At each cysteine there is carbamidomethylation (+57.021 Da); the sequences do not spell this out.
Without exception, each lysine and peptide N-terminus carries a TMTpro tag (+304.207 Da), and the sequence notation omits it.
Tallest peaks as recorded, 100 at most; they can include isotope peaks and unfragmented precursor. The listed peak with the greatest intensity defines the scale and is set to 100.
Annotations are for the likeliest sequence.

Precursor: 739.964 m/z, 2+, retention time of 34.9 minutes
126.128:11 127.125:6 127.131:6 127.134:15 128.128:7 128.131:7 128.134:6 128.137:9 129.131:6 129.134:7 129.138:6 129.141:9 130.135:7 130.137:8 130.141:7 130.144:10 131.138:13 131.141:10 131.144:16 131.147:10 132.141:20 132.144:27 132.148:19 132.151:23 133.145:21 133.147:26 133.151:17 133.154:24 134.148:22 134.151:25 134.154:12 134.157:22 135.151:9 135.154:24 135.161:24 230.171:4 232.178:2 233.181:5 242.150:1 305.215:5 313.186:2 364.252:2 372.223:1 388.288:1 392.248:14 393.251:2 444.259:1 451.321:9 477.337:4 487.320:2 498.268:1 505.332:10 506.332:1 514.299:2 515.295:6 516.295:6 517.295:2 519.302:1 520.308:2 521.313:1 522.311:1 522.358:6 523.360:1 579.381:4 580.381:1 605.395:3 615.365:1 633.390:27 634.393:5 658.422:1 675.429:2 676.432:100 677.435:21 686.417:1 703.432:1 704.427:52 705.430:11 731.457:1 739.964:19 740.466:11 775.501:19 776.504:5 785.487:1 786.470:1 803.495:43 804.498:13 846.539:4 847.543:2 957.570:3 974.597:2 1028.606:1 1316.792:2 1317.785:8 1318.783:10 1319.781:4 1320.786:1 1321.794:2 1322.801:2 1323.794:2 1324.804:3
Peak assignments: 126.13 = tag reporter, 127.13 = tag reporter, 127.13 = tag reporter, 127.13 = tag reporter, 128.13 = tag reporter, 128.13 = tag reporter, 128.13 = tag reporter, 128.14 = tag reporter, 129.13 = tag reporter, 129.13 = tag reporter, 129.14 = tag reporter, 129.14 = tag reporter, 130.14 = tag reporter, 130.14 = tag reporter, 130.14 = tag reporter, 130.14 = tag reporter, 131.14 = tag reporter, 131.14 = tag reporter, 131.14 = tag reporter, 131.15 = tag reporter, 132.14 = tag reporter, 132.14 = tag reporter, 132.15 = tag reporter, 132.15 = tag reporter, 133.15 = tag reporter, 133.15 = tag reporter, 133.15 = tag reporter, 133.15 = tag reporter, 134.15 = tag reporter, 134.15 = tag reporter, 134.15 = tag reporter, 134.16 = tag reporter, 135.15 = tag reporter, 135.15 = tag reporter, 135.16 = tag reporter, 242.15 = int LQ, 305.22 = whole tag, 313.19 = int LQA, 364.25 = a1, 392.25 = b1, 393.25 = b1 isotope, 451.32 = y1, 477.34 = a2, 487.32 = b2-H2O, 505.33 = b2, 506.33 = b2 isotope, 522.36 = y2, 523.36 = y2 isotope, 579.38 = y3, 580.38 = y3 isotope, 605.40 = a3, 633.39 = b3, 634.39 = b3 isotope, 658.42 = y4-H2O, 676.43 = y4, 677.44 = y4 isotope, 686.42 = b4-H2O, 704.43 = b4, 705.43 = b4 isotope, 731.46 = prec-NH3++, 739.96 = prec++, 740.47 = prec++ isotope, 775.50 = y5, 776.50 = y5 isotope, 785.49 = b5-H2O, 786.47 = b5-NH3, 803.50 = b5, 804.50 = b5 isotope, 846.54 = y6, 847.54 = y6 isotope, 957.57 = b7, 974.60 = y7, 1028.61 = b8
Likeliest peptide: SLQAVPGAK
Certainty: 99%
Other possibilities: n/a
Molecular formula: C54[13C]14H117N13[15N]4O18; Monoisotopic mass: 1477.9114 Da; Explained intensity: 92%; Backbone bonds with an ion: 8 of 8; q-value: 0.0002; Source protein: Epiplakin (EPPK1, P58107); Location: 1131-1139

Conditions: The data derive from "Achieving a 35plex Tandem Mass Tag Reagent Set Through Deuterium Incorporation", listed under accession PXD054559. The sample is from Homo sapiens. Sample details: material: cells. enzyme=trypsin. The spectra were recorded with HCD fragmentation.